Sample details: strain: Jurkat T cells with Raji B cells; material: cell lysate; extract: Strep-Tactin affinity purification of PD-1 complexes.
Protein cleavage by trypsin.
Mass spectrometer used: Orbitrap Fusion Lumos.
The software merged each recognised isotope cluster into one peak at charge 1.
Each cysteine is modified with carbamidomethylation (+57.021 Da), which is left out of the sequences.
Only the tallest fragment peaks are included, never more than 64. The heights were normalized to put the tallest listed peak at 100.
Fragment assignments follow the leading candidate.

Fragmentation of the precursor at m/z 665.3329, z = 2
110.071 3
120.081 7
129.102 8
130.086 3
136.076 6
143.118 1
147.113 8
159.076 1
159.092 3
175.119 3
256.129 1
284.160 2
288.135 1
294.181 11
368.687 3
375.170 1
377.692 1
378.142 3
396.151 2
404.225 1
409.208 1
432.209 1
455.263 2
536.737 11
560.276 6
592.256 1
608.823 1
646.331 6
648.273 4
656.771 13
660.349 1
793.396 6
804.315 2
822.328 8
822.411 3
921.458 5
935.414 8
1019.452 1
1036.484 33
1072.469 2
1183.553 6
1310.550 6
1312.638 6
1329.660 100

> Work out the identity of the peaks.
147.113 = y1, 294.181 = y2, 409.208 = y3, 646.331 = b5, 793.396 = b6, 921.458 = b7, 1036.484 = b8, 1183.553 = b9, 129.102 = y1-H2O, 130.086 = y1-NH3, 1019.452 = b8-NH3, 1329.660 = precursor, 120.081 = immonium F

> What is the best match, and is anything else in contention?
1. NRDFLFQDFK (99%)

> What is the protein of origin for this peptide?
Unconventional myosin-Ig (MYO1G, B0I1T2), residues 535 to 544.